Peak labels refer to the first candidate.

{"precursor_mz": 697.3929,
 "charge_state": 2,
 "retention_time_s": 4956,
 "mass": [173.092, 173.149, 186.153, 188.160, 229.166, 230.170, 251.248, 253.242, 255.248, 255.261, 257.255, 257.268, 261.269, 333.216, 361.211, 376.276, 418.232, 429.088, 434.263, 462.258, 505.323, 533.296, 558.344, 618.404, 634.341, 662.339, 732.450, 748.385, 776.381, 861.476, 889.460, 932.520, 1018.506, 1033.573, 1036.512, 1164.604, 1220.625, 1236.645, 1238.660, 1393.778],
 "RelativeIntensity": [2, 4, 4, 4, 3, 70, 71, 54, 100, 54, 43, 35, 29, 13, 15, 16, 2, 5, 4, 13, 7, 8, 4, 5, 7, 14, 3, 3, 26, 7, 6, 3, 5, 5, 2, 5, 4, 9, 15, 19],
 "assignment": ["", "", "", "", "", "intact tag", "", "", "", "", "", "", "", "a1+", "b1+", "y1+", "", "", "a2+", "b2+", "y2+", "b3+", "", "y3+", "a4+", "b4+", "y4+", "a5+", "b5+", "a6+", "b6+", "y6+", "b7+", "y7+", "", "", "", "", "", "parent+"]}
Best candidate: (+229.16)-MTAENIEK(+229.16) 0.99
Modified residues: a TMT 6/10/11-plex tag on the N-terminus and a TMT 6/10/11-plex tag on K8; Precursor error: +1.7 ppm; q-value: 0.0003; Precursor neutral mass: 1392.771 Da; Order not shown by the fragments: none

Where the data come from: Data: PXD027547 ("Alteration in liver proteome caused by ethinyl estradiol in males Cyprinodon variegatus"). The sample was sourced from Cyprinodon variegatus. Sample details: run type: fraction series; material: liver; sex: male; TMT mix: 5 ethinyl estradiol 100 ng/L pools and 5 solvent control (DMSO) pools; time: 7 days exposure. Protein digestion was performed with trypsin. The data come from LTQ Orbitrap Elite.